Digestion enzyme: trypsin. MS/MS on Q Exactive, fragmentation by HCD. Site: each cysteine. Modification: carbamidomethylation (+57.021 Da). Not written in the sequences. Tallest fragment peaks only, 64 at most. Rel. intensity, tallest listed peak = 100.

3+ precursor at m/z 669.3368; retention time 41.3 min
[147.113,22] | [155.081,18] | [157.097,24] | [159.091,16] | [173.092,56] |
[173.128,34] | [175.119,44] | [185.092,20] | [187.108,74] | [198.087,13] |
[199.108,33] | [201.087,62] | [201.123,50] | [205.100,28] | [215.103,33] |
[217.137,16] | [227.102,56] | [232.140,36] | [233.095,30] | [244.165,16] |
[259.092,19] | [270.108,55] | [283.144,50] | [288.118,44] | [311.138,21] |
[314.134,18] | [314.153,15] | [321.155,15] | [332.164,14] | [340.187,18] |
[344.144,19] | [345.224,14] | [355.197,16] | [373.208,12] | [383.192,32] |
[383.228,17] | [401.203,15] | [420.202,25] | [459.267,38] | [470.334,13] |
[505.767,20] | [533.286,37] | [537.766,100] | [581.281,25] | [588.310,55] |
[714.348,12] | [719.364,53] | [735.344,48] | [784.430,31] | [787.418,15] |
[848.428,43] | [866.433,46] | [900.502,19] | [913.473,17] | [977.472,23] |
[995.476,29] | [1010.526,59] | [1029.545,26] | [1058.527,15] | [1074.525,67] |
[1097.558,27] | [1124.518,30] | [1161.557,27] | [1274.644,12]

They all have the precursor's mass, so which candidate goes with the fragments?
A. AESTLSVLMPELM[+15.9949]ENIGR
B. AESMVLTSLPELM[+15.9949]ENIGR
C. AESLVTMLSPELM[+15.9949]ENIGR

It is C, AESLVTMLSPELM[+15.9949]ENIGR.

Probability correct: 99%
Ion assignments: y1 +R at 175.119, y2 +G at 232.140, y3 +I at 345.224, y4 +N at 459.267, y5 +E at 588.310, y6 +M[+15.9949] at 735.344, y7 +L at 848.428, y8 +E at 977.472, y9 +P at 1074.525, y9(2+) at 537.766, y10 +S at 1161.557, y10(2+) at 581.281, y11 +L at 1274.644, b2 +AE at 201.087, b3 +S at 288.118, b4 +L at 401.203, y7-CH4SO at 784.430, y8-CH4SO at 913.473, y9-CH4SO at 1010.526, y9-CH4SO(2+) at 505.767, y10-CH4SO at 1097.558, b3-H2O at 270.108, b4-H2O at 383.192, b7-H2O at 714.348, a2 at 173.092, a4 at 373.208, int(SP-CO) at 157.097, int(SL-CO) at 173.128, int(SP) at 185.092, int(PE-CO) at 199.108, int(SL) at 201.123, int(TM-CO) at 205.100, int(PE) at 227.102, int(TM) at 233.095, int(SPE) at 314.134, int(VTM-H2O) at 314.153, int(VTM) at 332.164, int(PEL) at 340.187